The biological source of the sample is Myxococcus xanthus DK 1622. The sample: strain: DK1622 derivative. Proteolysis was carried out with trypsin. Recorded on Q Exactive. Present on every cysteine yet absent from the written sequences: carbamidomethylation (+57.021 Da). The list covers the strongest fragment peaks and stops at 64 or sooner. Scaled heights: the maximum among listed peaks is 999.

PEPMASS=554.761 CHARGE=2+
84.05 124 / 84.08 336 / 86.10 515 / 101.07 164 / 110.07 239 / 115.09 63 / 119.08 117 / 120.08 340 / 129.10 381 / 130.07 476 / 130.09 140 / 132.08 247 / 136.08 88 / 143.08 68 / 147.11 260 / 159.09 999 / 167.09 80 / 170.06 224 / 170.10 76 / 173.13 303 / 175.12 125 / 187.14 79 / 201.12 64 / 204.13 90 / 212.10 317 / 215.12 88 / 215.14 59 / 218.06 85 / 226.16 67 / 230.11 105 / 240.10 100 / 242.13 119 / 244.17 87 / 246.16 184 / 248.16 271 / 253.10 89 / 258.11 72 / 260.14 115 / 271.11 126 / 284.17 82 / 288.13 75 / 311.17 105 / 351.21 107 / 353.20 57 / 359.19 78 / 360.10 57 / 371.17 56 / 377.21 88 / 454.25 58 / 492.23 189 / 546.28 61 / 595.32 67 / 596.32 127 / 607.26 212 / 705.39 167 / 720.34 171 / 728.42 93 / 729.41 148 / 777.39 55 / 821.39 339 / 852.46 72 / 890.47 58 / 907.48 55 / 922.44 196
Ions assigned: 147.11 = y1+ +K, 248.16 = y2+ +T, 377.21 = y3+ +E, 492.23 = y4+ +D, 607.26 = y5+ +D, 720.34 = y6+ +I, 821.39 = y7+ +T, 922.44 = y8+ +T, 288.13 = b2+ +WT, 129.10 = y1-H2O+, 130.09 = y1-NH3+, 359.19 = y3-H2O+, 371.17 = b3-H2O+, 260.14 = a2+, 360.10 = int DDE, 84.05 = imm(E-H2O), 84.08 = imm(K-NH3), 86.10 = imm(L/I), 159.09 = imm(W)
Best match: WTTIDDETK [confident]
Formula: C48H73N11O19; Theoretical neutral mass: 1107.5084 Da; Cleavages seen: 8 of 8; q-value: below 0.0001; Source protein: DUF2147 domain-containing protein (MXAN_2208, Q1DA93); Location: 37-45